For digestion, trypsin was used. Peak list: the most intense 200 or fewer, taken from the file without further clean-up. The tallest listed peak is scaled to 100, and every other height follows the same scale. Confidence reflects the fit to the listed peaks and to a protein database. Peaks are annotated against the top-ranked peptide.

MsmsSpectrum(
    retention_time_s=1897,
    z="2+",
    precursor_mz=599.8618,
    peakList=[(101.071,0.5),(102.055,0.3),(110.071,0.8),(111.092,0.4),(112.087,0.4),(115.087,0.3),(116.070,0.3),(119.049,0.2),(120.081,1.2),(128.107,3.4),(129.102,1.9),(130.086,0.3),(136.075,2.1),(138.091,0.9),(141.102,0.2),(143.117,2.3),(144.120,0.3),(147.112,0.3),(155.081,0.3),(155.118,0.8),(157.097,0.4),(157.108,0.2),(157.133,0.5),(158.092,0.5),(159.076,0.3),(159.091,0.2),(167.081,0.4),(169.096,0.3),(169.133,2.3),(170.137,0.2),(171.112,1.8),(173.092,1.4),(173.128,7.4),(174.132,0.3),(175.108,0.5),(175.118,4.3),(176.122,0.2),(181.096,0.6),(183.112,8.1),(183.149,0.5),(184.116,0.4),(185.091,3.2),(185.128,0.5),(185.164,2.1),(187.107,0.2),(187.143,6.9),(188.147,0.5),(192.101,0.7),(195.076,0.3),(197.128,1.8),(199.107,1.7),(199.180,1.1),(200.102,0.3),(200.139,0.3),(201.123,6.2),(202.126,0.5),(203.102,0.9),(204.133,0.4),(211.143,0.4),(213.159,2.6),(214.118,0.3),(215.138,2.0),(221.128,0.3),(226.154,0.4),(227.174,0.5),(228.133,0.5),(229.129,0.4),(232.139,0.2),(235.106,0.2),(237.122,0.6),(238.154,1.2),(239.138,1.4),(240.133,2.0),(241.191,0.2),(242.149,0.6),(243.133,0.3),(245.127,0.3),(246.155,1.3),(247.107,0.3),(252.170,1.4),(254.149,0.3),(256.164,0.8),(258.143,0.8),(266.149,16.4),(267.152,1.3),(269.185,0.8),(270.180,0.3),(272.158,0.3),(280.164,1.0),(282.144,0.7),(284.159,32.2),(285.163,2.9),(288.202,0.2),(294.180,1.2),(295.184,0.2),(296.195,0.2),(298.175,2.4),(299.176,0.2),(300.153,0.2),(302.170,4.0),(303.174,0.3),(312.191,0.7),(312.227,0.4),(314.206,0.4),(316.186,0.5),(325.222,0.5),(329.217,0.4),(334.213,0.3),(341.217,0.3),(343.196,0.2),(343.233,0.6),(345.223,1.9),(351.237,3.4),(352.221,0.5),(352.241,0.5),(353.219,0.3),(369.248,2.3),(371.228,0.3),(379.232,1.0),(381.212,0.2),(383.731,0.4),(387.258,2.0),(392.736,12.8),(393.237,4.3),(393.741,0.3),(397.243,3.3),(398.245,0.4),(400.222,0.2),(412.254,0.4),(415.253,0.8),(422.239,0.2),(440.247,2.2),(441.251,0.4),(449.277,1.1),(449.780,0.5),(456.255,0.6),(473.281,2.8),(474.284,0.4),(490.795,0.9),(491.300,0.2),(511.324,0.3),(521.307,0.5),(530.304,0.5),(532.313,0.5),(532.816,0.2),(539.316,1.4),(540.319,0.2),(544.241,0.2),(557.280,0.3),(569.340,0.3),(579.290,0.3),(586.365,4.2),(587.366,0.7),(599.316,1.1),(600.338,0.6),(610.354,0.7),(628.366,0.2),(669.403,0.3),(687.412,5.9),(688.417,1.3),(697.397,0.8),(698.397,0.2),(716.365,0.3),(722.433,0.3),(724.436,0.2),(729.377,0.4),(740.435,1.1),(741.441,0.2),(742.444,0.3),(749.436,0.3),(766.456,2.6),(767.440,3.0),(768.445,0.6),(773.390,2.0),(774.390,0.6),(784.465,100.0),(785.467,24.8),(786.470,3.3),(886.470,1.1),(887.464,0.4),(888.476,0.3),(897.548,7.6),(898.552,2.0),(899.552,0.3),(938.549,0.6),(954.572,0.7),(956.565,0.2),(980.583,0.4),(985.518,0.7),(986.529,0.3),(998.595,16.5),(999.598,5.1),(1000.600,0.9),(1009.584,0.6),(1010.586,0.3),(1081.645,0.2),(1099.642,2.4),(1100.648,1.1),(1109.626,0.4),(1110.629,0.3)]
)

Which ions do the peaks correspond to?
ion	m/z
y7	784.465
b3-H2O	284.159
y7 isotope	785.467
y9	998.595
y7^2+	392.736
b2-H2O	183.112
y8	897.548
a2	173.128
internal-TL-CO	187.143
b2	201.123
y6	687.412
y9 isotope	999.598
y1	175.118
y7^2+ isotope	393.237
y5	586.365
b3	302.170
y7 2nd isotope	786.470
b4-H2O	397.243
internal-TT-H2O	185.091
y7-NH3	767.440
b3-H2O isotope	285.163
y4	473.281
y7-H2O	766.456
internal-TTL-H2O	298.175
y10	1099.642
internal-VA-CO	143.117
internal-PTLQ	440.247
y8 isotope	898.552
a4	387.258
internal-TL	215.138
y3	345.223
internal-VA	171.112
internal-TL-H2O	197.128
internal-PT	199.107
internal-PTLQV	539.316
y6 isotope	688.417
y2	246.155
internal-TLP-H2O	294.180
y8^2+	449.277
y10 isotope	1100.648
internal-TT	203.102
y9-H2O^2+	490.795
y9 2nd isotope	1000.600
b4	415.253
internal-PTLQVA	610.354
y5 isotope	587.366
internal-TLP	312.191
y4-NH3	456.255
internal-PT-H2O	181.096
internal-LQ	242.149
y7-NH3 isotope	768.445
b2 isotope	202.126
y1-NH3	158.092
Imm-Q	101.071
internal-TT-CO	175.108
internal-QV	228.133
internal-TTL	316.186
internal-TL-CO isotope	188.147
y8^2+ isotope	449.780
internal-LP-CO	183.149
y7-H2O^2+	383.731
internal-LP	211.143
b4-H2O isotope	398.245
internal-PTLQ isotope	441.251
b2-H2O isotope	184.116
internal-LQVA	412.254
y9-H2O	980.583
Imm-R-NH3	112.087
y2-NH3	229.129
y4 isotope	474.284
a2 isotope	174.132
y6-H2O	669.403
y8 2nd isotope	899.552
internal-VA-CO isotope	144.120
y5-NH3	569.340
internal-QV-CO	200.139
internal-LQV	341.217
b3 isotope	303.174
y7^2+ 2nd isotope	393.741
y1 isotope	176.122
internal-PTLQV isotope	540.319
y1-H2O	157.108
y9-H2O^2+ isotope	491.300
internal-TTL-H2O isotope	299.176
internal-TLP-H2O isotope	295.184
internal-TLQ	343.196

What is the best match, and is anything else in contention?
VTTLPTLQVAR
Match confidence: confident

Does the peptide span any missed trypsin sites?
Missed cleavages: none.

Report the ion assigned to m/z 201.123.
The m/z 201.123 peak is b2, meaning the first 2 residues (VT), charge 1+.

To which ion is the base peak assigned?
Ion: y7. m/z: 784.465. Corresponds to the last 7 residues (PTLQVAR), charge 1+.

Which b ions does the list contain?
b2, b3 and b4.